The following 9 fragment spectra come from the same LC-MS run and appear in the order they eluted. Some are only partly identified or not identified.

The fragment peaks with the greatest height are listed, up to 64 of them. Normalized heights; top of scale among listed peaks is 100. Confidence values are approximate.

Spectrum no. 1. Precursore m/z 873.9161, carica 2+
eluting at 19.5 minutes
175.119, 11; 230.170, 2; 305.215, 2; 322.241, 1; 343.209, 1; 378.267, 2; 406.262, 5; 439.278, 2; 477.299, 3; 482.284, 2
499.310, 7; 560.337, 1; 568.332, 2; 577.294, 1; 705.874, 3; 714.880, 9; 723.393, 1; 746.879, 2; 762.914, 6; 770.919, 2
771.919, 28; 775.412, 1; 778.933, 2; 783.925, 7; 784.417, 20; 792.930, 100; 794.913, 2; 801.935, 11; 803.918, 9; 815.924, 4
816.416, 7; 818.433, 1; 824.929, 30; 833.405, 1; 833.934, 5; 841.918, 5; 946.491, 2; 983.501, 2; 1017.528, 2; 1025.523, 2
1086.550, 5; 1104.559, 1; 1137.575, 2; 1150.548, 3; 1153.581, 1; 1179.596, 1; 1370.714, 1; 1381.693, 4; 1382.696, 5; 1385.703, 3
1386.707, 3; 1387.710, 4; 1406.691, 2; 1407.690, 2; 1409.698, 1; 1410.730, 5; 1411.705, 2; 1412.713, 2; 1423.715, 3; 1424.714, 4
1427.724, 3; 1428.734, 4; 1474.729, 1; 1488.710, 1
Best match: [TMTpro]-TAM[Oxidation]GSNQAS[Phospho]PARR
Conf.: 0.98
Identified fragments: 175.119 (y1); 305.215 (cleaved tag); 378.267 (a1); 406.262 (b1); 477.299 (b2); 482.284 (y4-NH3); 499.310 (y4); 560.337 (b3-CH4SO); 568.332 (y5-H3PO4); 818.433 (b6-CH4SO); 824.929 (p-H3PO4 2+); 841.918 (p-CH4SO 2+); 946.491 (b7-CH4SO); 1017.528 (b8-CH4SO); 1025.523 (y10-H3PO4); 1150.548 (b9-H3PO4); 1474.729 (b12-H3PO4)

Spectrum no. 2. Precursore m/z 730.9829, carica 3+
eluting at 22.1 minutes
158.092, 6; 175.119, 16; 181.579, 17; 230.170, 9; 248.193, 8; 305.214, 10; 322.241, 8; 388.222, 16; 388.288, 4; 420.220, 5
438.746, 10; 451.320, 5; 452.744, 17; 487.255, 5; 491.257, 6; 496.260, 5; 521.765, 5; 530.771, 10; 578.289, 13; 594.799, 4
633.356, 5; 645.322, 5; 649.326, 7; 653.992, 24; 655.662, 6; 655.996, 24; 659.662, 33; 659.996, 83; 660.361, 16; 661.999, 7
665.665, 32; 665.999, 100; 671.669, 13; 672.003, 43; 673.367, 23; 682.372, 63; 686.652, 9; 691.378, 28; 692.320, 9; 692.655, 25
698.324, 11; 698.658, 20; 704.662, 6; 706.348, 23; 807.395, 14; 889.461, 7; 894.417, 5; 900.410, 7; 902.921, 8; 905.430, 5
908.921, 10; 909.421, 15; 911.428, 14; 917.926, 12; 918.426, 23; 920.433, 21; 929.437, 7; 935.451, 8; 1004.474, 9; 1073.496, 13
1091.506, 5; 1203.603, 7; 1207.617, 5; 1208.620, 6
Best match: [TMTpro]-SRTGS[Phospho]ESS[Phospho]QTGASATSGR
Conf.: 0.60
Lower-ranked matches: [TMTpro]-S[Phospho]RTGSESS[Phospho]QTGASATSGR (prob. 0.30); [TMTpro]-SRT[Phospho]GSESS[Phospho]QTGASATSGR (prob. 0.05)
Identified fragments, assuming the first: 158.092 (y1-NH3); 175.119 (y1); 305.214 (cleaved tag); 388.222 (b5-H3PO4 2+); 420.220 (y4); 452.744 (b6-H3PO4 2+); 491.257 (y5); 496.260 (b7-H3PO4 2+); 578.289 (y6); 649.326 (y7); 698.324 (p-H3PO4 3+); 698.658 (p-H3PO4 3+ isotope); 706.348 (y8); 807.395 (y9); 918.426 (y10-NH3); 935.451 (y10); 1004.474 (y11-H3PO4); 1091.506 (y12-H3PO4)

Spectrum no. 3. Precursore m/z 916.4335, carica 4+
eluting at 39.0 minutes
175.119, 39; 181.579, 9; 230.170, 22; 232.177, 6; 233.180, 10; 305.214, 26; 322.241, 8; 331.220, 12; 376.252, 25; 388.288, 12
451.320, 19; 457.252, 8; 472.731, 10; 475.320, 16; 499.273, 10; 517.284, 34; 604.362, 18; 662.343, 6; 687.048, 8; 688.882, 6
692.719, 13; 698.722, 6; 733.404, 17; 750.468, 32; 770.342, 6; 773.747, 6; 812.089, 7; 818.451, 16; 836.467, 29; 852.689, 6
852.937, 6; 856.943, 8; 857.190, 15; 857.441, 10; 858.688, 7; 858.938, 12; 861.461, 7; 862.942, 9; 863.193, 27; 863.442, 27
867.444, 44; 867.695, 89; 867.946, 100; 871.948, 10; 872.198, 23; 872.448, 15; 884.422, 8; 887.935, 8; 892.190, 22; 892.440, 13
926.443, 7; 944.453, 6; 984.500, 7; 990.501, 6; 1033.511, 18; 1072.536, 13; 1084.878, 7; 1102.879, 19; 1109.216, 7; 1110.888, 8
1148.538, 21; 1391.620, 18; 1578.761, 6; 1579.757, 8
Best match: [TMTpro]-AVEEQGDDQDS[Phospho]EK[TMTpro]S[Phospho]K[TMTpro]PAGSDGERR
Conf.: 0.98
Identified fragments: 175.119 (y1); 305.214 (cleaved tag); 331.220 (y2); 376.252 (b1); 472.731 (y9 2+); 475.320 (b2); 499.273 (y4-H2O); 517.284 (y4); 604.362 (b3); 688.882 (y10 2+); 733.404 (b4); 861.461 (b5); 926.443 (y9-H2O); 944.453 (y9); 1033.511 (b7); 1148.538 (b8); 1391.620 (b10)

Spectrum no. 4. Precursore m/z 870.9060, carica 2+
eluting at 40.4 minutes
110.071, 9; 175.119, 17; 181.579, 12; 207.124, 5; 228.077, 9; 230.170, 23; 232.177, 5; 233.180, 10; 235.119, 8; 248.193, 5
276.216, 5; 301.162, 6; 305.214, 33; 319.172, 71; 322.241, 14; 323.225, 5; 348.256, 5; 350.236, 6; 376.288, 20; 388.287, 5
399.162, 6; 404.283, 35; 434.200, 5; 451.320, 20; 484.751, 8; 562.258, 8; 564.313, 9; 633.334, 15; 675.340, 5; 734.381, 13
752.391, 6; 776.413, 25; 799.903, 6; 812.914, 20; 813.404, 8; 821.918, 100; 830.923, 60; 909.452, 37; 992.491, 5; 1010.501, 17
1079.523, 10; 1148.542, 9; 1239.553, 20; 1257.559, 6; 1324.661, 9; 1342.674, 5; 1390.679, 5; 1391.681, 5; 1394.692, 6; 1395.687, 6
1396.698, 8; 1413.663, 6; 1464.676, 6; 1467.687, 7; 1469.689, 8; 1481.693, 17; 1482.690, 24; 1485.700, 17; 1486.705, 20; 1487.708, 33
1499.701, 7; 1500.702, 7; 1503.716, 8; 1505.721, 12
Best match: [TMTpro]-VC[Carbamidomethyl]S[Phospho]TPHIQDGSR
Conf.: 0.90
Lower-ranked matches: [TMTpro]-VC[Carbamidomethyl]ST[Phospho]PHIQDGSR (prob. 0.05)
Identified fragments, assuming the first: 110.071 (H immonium); 175.119 (y1); 207.124 (int. PH-CO); 235.119 (int. PH); 301.162 (y3-H2O); 305.214 (cleaved tag); 319.172 (y3); 376.288 (a1); 404.283 (b1); 434.200 (y4); 484.751 (b6-H3PO4 2+); 562.258 (y5); 564.313 (b2); 633.334 (b3-H3PO4); 675.340 (y6); 734.381 (b4-H3PO4); 821.918 (p-H3PO4 2+); 909.452 (y8); 992.491 (y9-H2O); 1010.501 (y9); 1079.523 (y10-H3PO4); 1239.553 (y11-H3PO4); 1324.661 (b9-H3PO4)

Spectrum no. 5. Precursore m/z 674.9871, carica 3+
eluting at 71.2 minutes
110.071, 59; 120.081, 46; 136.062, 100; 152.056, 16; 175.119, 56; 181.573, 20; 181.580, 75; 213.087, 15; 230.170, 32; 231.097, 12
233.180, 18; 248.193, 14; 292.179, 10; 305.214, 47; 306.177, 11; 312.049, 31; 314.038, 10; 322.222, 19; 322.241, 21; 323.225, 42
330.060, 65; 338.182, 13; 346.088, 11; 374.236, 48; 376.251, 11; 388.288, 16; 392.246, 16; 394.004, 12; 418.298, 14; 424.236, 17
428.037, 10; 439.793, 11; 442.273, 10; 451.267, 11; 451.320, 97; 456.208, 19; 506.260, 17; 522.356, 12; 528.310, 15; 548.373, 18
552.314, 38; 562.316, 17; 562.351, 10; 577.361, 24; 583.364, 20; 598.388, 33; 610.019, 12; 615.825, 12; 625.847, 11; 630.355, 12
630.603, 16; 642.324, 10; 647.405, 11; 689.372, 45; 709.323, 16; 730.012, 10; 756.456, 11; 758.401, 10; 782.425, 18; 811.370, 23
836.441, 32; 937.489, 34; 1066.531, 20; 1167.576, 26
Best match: [TMTpro]-S[Phospho]PGTETETFHTIYR
Conf.: 0.98
Identified fragments: 110.071 (H immonium); 120.081 (F immonium); 175.119 (y1); 305.214 (cleaved tag); 338.182 (y2); 451.267 (y3); 528.310 (b3-H3PO4); 552.314 (y4); 642.324 (p-H3PO4 3+); 689.372 (y5); 709.323 (b4-H2O); 758.401 (b5-H3PO4); 836.441 (y6); 937.489 (y7); 1066.531 (y8); 1167.576 (y9)

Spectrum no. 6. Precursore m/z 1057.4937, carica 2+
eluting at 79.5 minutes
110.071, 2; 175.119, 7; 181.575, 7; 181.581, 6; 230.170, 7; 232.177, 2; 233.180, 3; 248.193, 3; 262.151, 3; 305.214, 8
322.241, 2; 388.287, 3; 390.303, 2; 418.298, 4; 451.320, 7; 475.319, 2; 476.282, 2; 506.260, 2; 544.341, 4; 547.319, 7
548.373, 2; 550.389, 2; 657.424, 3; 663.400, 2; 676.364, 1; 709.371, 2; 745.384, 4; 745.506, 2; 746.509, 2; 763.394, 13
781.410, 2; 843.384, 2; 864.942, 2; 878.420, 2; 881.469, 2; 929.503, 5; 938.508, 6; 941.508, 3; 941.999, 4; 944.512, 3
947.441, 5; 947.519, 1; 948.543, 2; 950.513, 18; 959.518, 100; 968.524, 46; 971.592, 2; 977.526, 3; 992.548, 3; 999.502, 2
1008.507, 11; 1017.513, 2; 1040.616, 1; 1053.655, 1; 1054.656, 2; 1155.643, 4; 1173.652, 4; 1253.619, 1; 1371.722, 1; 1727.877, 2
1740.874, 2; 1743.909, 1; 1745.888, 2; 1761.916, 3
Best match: [TMTpro]-LGS[Phospho]LSARS[Phospho]DSEATISR
Conf.: 0.90
Identified fragments: 175.119 (y1); 262.151 (y2); 305.214 (cleaved tag); 390.303 (a1); 418.298 (b1); 475.319 (b2); 476.282 (y4); 544.341 (b3-H3PO4); 547.319 (y5); 657.424 (b4-H3PO4); 676.364 (y6); 745.384 (y7-H2O); 763.394 (y7); 878.420 (y8); 947.441 (y9-H3PO4); 971.592 (b7-H3PO4); 1008.507 (p-H3PO4 2+); 1253.619 (b9-H3PO4)

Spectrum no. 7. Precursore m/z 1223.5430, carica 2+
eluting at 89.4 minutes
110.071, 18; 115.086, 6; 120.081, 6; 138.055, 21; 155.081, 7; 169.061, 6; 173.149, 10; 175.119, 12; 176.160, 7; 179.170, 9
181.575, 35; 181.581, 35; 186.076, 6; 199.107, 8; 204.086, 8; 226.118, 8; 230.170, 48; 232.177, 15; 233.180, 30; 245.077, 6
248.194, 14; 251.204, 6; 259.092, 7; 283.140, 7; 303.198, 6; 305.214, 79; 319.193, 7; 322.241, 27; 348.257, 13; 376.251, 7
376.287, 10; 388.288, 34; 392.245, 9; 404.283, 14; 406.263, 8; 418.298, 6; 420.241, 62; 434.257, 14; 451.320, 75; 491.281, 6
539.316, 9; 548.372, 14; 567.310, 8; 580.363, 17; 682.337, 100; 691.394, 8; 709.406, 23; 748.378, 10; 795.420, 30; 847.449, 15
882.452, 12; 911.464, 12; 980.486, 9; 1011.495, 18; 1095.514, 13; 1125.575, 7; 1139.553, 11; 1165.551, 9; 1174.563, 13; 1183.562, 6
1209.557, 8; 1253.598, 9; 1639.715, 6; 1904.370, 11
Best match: [TMTpro]-DFDISEQNDS[Phospho]SDEEK[TMTpro]
Conf.: 0.95
Identified fragments: 120.081 (F immonium); 245.077 (int. DE); 259.092 (int. EE); 305.214 (cleaved tag); 392.245 (a1); 420.241 (b1); 451.320 (y1); 539.316 (a2); 567.310 (b2); 580.363 (y2); 682.337 (b3); 691.394 (y3-H2O); 709.406 (y3); 795.420 (b4); 882.452 (b5); 911.464 (y5); 980.486 (y6-H3PO4); 1011.495 (b6); 1095.514 (y7-H3PO4); 1139.553 (b7); 1174.563 (p-H3PO4 2+); 1209.557 (y8-H3PO4); 1253.598 (b8); 1639.715 (b12-H3PO4)

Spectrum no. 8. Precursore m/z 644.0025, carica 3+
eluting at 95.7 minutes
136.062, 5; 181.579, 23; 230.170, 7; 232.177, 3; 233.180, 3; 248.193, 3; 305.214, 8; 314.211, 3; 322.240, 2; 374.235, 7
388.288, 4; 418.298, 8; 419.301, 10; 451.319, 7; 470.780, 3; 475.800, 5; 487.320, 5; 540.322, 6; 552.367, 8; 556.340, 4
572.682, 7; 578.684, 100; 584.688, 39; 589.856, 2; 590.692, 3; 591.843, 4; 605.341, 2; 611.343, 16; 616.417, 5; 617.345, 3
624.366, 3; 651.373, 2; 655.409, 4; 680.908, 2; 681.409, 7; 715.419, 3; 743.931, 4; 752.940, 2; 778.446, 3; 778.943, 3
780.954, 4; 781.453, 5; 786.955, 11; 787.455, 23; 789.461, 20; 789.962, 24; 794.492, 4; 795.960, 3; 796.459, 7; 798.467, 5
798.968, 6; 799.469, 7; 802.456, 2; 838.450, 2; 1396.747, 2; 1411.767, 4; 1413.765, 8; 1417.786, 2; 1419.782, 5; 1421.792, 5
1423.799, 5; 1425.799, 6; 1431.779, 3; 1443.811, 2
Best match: [TMTpro]-S[Phospho]LS[Phospho]VERLETK[TMTpro]
Conf.: 0.90
Identified fragments: 305.214 (cleaved tag); 451.319 (y1); 475.800 (y5 2+); 487.320 (b2-H3PO4); 540.322 (y6 2+); 552.367 (y2); 589.856 (y7 2+); 611.343 (p-H3PO4 3+); 624.366 (y8-H3PO4 2+); 680.908 (y9-H3PO4 2+); 681.409 (y3); 794.492 (y4)

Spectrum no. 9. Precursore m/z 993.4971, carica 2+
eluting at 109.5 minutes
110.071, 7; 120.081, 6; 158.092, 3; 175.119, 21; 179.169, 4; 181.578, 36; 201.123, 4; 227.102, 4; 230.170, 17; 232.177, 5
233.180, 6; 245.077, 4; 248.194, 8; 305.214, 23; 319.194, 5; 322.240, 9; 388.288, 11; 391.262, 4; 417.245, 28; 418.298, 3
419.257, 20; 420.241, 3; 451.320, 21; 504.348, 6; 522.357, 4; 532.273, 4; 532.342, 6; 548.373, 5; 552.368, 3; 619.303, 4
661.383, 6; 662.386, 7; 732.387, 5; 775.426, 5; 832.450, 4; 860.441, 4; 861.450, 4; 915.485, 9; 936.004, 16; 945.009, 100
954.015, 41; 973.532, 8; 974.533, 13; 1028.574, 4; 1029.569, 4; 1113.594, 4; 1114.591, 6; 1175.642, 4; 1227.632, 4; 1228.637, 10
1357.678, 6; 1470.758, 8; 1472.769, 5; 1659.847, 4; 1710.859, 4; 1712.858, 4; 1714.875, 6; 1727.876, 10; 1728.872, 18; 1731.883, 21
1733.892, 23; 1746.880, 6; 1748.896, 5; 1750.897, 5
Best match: [TMTpro]-NLENGT[Phospho]LQLSDLER
Conf.: 0.99
Identified fragments: 158.092 (y1-NH3); 175.119 (y1); 305.214 (cleaved tag); 391.262 (a1); 417.245 (y3); 419.257 (b1); 504.348 (a2); 532.273 (y4); 532.342 (b2); 619.303 (y5); 661.383 (b3); 732.387 (y6); 775.426 (b4); 832.450 (b5); 860.441 (y7); 861.450 (y7 isotope); 915.485 (b6-H3PO4); 973.532 (y8); 1028.574 (b7-H3PO4); 1029.569 (b7-H3PO4 isotope); 1113.594 (y10-H3PO4); 1114.591 (y10-H3PO4 isotope); 1227.632 (y11-H3PO4)

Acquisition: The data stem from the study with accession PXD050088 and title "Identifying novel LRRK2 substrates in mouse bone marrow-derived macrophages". The biological source of the sample is Mus musculus. The study asks how the Parkinson's disease-linked LRRK2 G2019S variant, and a kinase-dead D1994A mutant, change LRRK2 substrate phosphorylation in mouse bone marrow-derived macrophages after lysosomal damage. Wild-type and mutant macrophages, untreated or treated with LLOMe, were compared by TMTpro 16-plex proteomics and phosphoproteomics with four replicates per condition. Experimental condition: material: bone marrow-derived macrophages. Digestion enzyme: trypsin. Precursors were fragmented using HCD; instrument: Orbitrap Eclipse.